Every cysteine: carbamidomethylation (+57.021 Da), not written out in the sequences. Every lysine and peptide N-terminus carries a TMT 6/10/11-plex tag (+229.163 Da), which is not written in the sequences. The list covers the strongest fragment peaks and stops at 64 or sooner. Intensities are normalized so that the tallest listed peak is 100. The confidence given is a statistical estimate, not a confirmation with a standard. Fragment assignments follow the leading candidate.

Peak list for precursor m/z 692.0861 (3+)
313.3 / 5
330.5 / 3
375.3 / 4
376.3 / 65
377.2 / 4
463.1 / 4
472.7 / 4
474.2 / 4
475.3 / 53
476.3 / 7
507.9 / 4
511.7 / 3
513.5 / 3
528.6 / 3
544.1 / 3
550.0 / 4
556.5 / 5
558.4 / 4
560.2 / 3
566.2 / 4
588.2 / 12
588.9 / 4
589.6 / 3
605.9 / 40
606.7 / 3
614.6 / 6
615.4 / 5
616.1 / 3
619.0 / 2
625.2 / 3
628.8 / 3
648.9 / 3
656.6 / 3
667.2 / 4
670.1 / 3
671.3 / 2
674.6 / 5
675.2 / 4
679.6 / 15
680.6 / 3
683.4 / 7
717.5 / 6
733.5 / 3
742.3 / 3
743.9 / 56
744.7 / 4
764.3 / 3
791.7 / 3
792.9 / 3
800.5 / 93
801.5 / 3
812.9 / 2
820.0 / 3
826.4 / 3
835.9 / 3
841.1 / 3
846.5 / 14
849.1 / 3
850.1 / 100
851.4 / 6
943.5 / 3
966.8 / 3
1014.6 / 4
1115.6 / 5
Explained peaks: no assignments
Match: unassigned

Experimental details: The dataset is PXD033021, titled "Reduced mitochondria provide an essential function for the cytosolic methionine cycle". Sample organism: Paratrimastix pyriformis. Sample conditions: material: cells; tmt channels: differential centrifugation subcellular fractions (LOPIT). Protein cleavage by trypsin. The mass spectrometer used was Orbitrap Fusion, with CID as the fragmentation method. Expect fragment mass errors of up to 0.5 m/z.